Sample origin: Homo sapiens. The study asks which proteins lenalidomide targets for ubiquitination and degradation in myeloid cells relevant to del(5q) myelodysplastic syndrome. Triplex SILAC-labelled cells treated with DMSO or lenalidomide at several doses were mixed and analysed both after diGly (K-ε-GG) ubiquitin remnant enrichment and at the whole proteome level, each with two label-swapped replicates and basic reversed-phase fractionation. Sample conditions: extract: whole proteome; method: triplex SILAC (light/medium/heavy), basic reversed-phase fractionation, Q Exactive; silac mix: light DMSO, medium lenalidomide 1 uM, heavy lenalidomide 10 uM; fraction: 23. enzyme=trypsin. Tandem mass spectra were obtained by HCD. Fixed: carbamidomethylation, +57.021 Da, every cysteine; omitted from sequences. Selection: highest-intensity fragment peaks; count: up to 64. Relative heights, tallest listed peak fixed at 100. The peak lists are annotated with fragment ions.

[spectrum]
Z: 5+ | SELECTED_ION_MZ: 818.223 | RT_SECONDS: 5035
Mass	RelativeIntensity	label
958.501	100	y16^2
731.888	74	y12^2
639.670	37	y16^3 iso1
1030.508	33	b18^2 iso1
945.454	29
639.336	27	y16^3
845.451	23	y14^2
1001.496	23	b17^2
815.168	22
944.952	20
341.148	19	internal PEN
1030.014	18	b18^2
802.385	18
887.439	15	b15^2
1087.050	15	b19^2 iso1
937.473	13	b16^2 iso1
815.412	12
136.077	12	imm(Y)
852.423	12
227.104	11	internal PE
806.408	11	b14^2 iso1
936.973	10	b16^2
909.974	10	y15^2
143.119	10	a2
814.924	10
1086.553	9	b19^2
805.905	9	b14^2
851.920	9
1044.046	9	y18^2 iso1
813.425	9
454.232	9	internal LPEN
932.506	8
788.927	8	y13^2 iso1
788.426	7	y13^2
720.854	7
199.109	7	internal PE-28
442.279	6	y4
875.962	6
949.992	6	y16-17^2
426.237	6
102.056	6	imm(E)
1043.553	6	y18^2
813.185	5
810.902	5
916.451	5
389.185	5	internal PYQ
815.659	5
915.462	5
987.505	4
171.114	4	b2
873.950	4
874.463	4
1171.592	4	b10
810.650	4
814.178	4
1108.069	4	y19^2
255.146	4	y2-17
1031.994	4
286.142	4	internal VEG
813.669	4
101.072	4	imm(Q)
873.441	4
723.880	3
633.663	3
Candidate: AVPYQKFEAHPNDLYVEGLPENIPFRSPSWYGIPR
Posterior probability: 0.90
Elemental formula: C192H276N48O52 | Calculated mass: 4086.0428 Da | Backbone bonds with an ion: 13 of 34 | Protein's organism: Homo sapiens | Measured neutral mass: 4086.079 Da